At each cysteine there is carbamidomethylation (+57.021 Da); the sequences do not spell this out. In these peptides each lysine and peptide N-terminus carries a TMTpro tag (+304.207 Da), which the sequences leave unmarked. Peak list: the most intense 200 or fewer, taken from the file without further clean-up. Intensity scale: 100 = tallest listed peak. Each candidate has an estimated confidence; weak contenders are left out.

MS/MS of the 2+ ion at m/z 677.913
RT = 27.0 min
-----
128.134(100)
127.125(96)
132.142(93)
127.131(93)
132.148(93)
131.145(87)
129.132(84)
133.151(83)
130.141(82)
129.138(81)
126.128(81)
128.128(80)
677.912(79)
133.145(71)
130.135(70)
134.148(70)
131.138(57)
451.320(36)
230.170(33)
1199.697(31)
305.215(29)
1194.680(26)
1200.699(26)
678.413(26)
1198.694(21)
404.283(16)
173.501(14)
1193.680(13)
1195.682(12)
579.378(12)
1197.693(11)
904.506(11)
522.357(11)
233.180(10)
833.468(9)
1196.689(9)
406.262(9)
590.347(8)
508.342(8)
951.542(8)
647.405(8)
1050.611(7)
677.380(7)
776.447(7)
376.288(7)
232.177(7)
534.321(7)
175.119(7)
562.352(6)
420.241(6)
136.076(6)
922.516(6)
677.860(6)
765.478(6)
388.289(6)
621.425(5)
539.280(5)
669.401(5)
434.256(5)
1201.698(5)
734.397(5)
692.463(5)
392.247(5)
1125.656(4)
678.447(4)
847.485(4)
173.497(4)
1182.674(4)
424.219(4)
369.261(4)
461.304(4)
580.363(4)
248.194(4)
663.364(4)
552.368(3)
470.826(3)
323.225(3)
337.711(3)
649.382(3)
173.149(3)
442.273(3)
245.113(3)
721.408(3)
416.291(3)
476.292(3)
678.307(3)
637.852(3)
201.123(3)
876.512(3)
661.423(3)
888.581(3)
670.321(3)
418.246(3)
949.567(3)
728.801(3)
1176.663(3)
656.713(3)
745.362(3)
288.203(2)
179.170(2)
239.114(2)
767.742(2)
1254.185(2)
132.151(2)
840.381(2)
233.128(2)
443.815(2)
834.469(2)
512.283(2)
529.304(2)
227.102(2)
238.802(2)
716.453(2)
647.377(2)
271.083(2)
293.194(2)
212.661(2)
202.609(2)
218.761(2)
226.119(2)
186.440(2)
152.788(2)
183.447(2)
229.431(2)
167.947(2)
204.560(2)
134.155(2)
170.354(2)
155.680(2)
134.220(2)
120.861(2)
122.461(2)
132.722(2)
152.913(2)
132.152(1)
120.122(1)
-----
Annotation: y1 at 451.320, y2 at 508.342, y3 at 621.425, y4 at 692.463, y6 at 949.567, b1 at 406.262, b2 at 534.321, b3 at 663.364, b4 at 734.397, b5 at 847.485, b6 at 904.506, a6 at 876.512, precursor-NH3^2+ at 669.401, precursor^2+ at 677.912, whole tag at 305.215, reporter ion at 126.128, reporter ion at 127.125, reporter ion at 127.131, reporter ion at 128.128, reporter ion at 128.134, reporter ion at 129.132, reporter ion at 129.138, reporter ion at 130.135, reporter ion at 130.141, reporter ion at 131.138, reporter ion at 131.145, reporter ion at 132.142, reporter ion at 132.148, reporter ion at 132.151, reporter ion at 132.152, reporter ion at 133.145, reporter ion at 133.151, reporter ion at 134.148, reporter ion at 134.155, precursor^2+ isotope at 678.413
Sequence: TQEALGK [very likely]
PTMs: only the fixed ones
Molecular formula: C47[13C]14H105N11[15N]4O18
Calculated mass: 1353.8113 Da
Matched intensity: 74%
Bonds covered: 6 of 6
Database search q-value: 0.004
Observed mass: 1353.811 Da

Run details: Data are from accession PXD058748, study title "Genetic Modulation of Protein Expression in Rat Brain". Organism of origin: Rattus norvegicus. Experimental condition: material: whole brain. Digestion protease: trypsin. The peptide ions were fragmented by HCD; the mass spectrometer was Orbitrap Fusion.